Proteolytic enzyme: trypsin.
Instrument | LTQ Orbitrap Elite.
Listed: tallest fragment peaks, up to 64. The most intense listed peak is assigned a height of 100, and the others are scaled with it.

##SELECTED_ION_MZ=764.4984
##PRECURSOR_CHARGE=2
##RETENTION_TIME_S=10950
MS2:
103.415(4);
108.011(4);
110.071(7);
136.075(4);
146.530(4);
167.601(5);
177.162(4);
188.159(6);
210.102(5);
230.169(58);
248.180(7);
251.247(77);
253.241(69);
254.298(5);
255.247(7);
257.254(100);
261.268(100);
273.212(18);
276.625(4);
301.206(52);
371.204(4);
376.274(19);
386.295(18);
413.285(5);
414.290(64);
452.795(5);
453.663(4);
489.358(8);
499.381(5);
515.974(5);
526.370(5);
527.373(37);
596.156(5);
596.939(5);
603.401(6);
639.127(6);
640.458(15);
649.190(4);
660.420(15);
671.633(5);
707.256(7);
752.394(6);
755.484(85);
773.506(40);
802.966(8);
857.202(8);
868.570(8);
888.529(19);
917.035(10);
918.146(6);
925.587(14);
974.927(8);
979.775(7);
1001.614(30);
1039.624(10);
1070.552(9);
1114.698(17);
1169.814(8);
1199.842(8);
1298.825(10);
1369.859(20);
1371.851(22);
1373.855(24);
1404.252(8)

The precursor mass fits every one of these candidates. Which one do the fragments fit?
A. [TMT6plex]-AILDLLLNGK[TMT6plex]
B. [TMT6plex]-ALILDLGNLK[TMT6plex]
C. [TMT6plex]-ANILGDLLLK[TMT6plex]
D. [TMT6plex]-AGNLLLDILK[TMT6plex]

Answer: B ([TMT6plex]-ALILDLGNLK[TMT6plex]).

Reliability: confident, 99%
Peak identities: 230.17 [intact tag] | 273.21 [a1] | 301.21 [b1] | 376.27 [y1] | 386.30 [a2] | 414.29 [b2] | 489.36 [y2] | 499.38 [a3] | 527.37 [b3] | 603.40 [y3] | 640.46 [b4] | 660.42 [y4] | 755.48 [b5] | 773.51 [y5] | 868.57 [b6] | 888.53 [y6] | 925.59 [b7] | 1001.61 [y7] | 1039.62 [b8] | 1114.70 [y8]